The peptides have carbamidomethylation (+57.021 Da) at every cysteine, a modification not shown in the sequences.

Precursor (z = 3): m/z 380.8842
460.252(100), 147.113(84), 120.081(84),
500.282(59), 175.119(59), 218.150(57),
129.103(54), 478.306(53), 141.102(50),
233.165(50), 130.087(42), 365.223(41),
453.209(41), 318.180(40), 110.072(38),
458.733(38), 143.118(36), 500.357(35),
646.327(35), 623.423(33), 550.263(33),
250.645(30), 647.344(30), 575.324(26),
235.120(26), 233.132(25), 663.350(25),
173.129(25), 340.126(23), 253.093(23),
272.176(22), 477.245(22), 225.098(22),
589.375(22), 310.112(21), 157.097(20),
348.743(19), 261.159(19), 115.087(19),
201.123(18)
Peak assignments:
y1 147.113
y2 218.150
y3 365.223
y4 478.306
b2 201.123
b4 453.209
b5 550.263
b6 663.350
y1-H2O 129.103
y1-NH3 130.087
a2 173.129
internal SHD 340.126
imm H 110.072
imm F 120.081
Best candidate: LSHDPILFAK (confident)
PTMs: none; Monoisotopic mass: 1139.6339 Da; Explained intensity: 41%; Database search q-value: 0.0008; Measured neutral mass: 1139.631 Da; Specificity: one end was not made by the enzyme

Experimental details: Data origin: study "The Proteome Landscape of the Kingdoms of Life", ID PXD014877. Experimental condition: organism: Gallus gallus; fraction: high-pH fraction 7. Proteolytic enzyme: trypsin. Tandem mass spectra were obtained on Q Exactive by means of HCD fragmentation.